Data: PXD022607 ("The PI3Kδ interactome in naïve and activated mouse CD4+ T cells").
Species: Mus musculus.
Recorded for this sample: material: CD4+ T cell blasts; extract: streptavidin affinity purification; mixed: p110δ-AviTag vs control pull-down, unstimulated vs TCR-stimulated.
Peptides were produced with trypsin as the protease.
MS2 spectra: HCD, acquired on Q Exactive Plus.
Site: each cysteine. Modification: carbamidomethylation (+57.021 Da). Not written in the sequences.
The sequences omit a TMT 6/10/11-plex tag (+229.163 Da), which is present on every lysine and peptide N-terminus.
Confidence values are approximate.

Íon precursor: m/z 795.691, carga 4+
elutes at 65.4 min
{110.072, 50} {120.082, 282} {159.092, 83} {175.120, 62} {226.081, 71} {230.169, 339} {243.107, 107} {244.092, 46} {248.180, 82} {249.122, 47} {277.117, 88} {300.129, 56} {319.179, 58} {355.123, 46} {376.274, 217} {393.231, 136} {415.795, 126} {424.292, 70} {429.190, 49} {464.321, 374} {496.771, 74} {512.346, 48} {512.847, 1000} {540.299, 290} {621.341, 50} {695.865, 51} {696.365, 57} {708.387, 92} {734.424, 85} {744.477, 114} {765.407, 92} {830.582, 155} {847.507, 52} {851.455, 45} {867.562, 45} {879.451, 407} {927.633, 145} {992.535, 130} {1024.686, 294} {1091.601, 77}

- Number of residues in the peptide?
  Length: 22 residues.

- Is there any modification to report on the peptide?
  Negative.

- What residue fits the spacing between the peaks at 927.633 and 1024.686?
  The two peaks differ by 97.053; this matches proline (P), residue mass 97.053.

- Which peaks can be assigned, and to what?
  imm(F) (120.082); internal-EN-H2O (226.081); tag ion (230.169); internal-NQ (243.107); internal-EN (244.092); internal-FE-CO (249.122); internal-FE (277.117); internal-NQG (300.129); y1+ (376.274); b1+ (393.231); y3++ (415.795); y4++ (464.321); y5++ (512.847); b2+ (540.299); b4+ (708.387); b5+ (765.407); y3+ (830.582); a6+ (851.455); b6+ (879.451); y4+ (927.633); b7+ (992.535); y5+ (1024.686); b8+ (1091.601)

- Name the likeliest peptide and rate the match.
  YFPAGNIVNQGFFEENVPPPKK
Confidence: 99%
Alternative assignments: none

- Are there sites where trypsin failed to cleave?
  Cleavage was missed after K21, for a total of 1.

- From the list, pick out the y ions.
  y1, y3, y4 and y5.